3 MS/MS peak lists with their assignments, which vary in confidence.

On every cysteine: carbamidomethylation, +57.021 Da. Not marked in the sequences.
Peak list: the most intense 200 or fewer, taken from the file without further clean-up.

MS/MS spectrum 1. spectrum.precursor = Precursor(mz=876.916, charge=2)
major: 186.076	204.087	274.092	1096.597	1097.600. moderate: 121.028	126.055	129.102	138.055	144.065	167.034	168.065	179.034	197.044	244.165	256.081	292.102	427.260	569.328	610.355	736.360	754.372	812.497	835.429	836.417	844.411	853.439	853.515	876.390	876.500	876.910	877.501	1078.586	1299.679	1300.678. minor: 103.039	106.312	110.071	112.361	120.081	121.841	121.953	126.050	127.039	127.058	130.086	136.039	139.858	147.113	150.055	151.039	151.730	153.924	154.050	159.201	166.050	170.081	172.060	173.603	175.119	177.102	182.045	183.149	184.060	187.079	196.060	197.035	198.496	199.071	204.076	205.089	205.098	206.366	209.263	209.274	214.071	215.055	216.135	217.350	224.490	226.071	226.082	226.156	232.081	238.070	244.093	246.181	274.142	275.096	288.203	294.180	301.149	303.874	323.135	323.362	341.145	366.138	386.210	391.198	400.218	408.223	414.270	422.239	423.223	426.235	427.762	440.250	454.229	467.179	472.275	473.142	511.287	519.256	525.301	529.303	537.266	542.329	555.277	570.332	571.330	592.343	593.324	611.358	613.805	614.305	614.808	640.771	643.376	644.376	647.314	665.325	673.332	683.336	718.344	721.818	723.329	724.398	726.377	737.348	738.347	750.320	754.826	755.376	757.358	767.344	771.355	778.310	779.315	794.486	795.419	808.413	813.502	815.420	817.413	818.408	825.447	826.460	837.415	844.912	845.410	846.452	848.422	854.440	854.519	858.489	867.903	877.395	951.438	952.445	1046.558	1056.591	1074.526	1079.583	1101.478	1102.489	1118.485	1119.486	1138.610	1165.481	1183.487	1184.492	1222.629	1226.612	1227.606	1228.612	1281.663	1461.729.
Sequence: ENPLT[Glycan:O-HexNAc1Hex1NeuAc1]QAVPK
Match confidence: probable, 90%
Fragment matches:
y1-H2O 129.102
HexNAc fragment 138.055
HexNAc fragment 144.065
y1 147.113
HexNAc-2H2O 168.065
HexNAc-H2O 186.076
HexNAc-H2O isotope 187.079
HexNAc 204.087
HexNAc isotope 205.089
b2-H2O 226.082
y2-H2O 226.156
b2 244.093
y2 244.165
NeuAc-H2O 274.092
NeuAc-H2O isotope 275.096
NeuAc 292.102
internal-TQA 301.149
HexHexNAc 366.138
internal-TQAV 400.218
y4 414.270
internal-NPLT 426.235
y8 2+ 427.260
y8 2+ isotope 427.762
internal-PLTQ 440.250
internal-PLTQA 511.287
b5-H2O 537.266
y5 542.329
internal-PLTQAV 610.355
internal-PLTQAV isotope 611.358
y6 643.376
y6 isotope 644.376
b6-H2O 665.325
a7 726.377
b7-H2O 736.360
b7-NH3 737.348
b7-NH3 isotope 738.347
b7 754.372
b7 isotope 755.376
a8 825.447
b8-H2O 835.429
b8-NH3 836.417
b8-NH3 isotope 837.415
b8 853.439
y8 853.515
b8 isotope 854.440
y8 isotope 854.519
prec 2+ 876.910
Y0 1096.597
Y0 isotope 1097.600
Y1 1299.679
Y1 isotope 1300.678

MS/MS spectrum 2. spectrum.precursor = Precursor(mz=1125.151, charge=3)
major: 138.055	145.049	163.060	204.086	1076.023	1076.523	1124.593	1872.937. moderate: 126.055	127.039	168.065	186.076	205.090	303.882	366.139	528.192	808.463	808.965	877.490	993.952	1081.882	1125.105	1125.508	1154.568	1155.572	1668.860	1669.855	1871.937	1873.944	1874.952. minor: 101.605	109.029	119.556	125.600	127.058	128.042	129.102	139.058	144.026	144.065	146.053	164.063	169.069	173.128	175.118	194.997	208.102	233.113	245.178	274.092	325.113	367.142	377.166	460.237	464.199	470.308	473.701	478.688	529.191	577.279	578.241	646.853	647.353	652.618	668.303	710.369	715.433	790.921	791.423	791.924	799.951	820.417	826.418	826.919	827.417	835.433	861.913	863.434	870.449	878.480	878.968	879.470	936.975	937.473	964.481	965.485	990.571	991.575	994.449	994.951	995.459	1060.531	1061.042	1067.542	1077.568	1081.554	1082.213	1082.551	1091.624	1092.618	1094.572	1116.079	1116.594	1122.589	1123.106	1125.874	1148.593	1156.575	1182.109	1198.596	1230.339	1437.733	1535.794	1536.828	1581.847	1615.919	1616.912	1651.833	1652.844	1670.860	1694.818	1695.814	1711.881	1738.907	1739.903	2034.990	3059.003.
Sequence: TVIRPFYLTN[Glycan:HexNAc2Hex8]SSGVD via the M+2 peak
Match confidence: probable, 90%
Fragment matches:
HexNAc fragment 138.055
HexNAc fragment isotope 139.058
HexNAc fragment 144.065
HexNAc-2H2O 168.065
HexNAc-2H2O isotope 169.069
HexNAc-H2O 186.076
HexNAc 204.086
HexNAc isotope 205.090
y2 233.113
HexHexNAc 366.139
HexHexNAc isotope 367.142
y4 377.166
y5 464.199
b4 470.308
Hex2HexNAc 528.192
Hex2HexNAc isotope 529.191
y6 578.241
b11 2+ 646.853
b11 2+ isotope 647.353
b7 877.490
b8 990.571
b8 isotope 991.575
b9 1091.624
Y0 1668.860
Y0 isotope 1669.855
Y0 2nd isotope 1670.860
Y1 1871.937
Y1 isotope 1872.937
Y1 2nd isotope 1873.944
Y1 3rd isotope 1874.952

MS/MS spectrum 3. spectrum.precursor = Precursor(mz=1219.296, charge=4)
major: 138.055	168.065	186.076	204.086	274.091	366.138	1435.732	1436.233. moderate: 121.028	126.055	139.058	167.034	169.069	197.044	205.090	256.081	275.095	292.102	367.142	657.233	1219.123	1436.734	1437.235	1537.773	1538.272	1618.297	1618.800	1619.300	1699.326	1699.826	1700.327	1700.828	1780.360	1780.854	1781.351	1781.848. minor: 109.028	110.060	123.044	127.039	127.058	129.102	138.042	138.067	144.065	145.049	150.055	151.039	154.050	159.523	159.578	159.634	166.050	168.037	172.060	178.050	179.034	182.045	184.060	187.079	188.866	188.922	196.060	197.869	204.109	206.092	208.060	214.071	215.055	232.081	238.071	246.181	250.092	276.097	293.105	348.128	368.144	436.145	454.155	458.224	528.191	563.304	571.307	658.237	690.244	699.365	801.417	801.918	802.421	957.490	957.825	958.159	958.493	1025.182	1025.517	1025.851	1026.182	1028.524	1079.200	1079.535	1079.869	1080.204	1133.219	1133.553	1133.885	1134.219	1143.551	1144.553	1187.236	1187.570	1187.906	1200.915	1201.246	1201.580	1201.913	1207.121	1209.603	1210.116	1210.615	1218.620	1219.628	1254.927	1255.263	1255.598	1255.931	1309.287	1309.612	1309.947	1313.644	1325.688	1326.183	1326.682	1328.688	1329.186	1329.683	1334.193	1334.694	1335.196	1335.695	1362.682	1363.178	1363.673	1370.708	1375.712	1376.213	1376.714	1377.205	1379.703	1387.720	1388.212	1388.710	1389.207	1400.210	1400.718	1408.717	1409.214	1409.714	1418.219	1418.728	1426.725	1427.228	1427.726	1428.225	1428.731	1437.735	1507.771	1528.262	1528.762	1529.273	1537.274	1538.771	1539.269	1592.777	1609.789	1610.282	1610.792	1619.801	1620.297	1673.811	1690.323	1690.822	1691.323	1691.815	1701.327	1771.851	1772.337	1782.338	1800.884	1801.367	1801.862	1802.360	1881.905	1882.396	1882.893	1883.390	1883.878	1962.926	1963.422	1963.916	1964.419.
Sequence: no reliable match

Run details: Derived from Homo sapiens. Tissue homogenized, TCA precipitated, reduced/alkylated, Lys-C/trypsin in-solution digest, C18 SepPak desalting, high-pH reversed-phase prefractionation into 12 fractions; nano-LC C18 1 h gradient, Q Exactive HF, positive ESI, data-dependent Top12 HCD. Sample details: material: right atrium biopsy; clinical group: mitral valve regurgitation; fraction: 12. Proteins were cut into peptides with trypsin. Acquired with HCD fragmentation.